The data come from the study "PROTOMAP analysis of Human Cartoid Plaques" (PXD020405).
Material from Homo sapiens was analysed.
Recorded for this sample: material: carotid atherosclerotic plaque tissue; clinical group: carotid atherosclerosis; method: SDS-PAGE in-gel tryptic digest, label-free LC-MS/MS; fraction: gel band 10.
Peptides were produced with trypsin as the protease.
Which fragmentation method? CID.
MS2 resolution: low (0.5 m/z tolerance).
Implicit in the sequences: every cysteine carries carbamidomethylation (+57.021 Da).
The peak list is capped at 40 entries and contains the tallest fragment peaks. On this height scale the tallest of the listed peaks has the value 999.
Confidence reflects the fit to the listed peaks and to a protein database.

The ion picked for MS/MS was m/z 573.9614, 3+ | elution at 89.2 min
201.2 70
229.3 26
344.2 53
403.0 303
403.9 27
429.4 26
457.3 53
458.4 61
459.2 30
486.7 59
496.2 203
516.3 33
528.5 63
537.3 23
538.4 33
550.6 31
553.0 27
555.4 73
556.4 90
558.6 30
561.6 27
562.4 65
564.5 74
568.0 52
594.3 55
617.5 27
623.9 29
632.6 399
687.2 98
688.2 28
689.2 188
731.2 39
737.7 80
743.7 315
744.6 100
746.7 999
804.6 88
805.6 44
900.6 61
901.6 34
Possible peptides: {"LGGAGCTMGLLMALQAR": "90%"}
Molecular formula: C71H126N22O21S3
Theoretical neutral mass: 1718.8630 Da
Intensity explained: 41%
Bond coverage: 4 of 16
Observed mass: 1718.862 Da
What each peak is:
403.0 → b9++
458.4 → y8++
486.7 → y9++
689.2 → y6+
737.7 → b15++ or y14-H2O++
746.7 → y14++